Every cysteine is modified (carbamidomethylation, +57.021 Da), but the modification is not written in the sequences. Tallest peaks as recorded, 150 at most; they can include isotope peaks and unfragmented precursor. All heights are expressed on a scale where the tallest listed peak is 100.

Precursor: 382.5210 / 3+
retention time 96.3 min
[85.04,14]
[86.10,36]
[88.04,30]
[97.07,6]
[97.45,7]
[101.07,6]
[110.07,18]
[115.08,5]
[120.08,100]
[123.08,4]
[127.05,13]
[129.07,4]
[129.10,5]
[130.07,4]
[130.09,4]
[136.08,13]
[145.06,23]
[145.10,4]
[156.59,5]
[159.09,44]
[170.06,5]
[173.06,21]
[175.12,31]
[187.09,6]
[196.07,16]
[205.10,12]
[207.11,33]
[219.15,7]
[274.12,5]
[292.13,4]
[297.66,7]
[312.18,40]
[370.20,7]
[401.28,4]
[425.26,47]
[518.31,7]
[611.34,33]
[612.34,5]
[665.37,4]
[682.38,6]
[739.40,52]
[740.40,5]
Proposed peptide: DGSFGAWLHR, 99%
Elemental formula: C52H72N16O14
Error: -0.2 ppm
Matched intensity: 77%
Backbone bonds with an ion: 7 of 9
Residues the ladder does not order: D1-G2, S3-F4
Marked peaks: y1 (175.12), y2 (312.18), y2++ (156.59), y3 (425.26), y4 (611.34), y5 (682.38), y6 (739.40), y6++ (370.20), b2 (173.06), y4-NH3++ (297.66), a1 (88.04), a2 (145.06), internal-GA-CO (101.07), internal-GA (129.07), internal-FG (205.10), internal-GSF-H2O (274.12), internal-GSF (292.13), immonium L/I (86.10), immonium H (110.07), immonium F (120.08), immonium W (159.09), y4 M+1 (612.34), y6 M+1 (740.40)

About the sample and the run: Digestion was done with trypsin. Which instrument? Q Exactive Plus.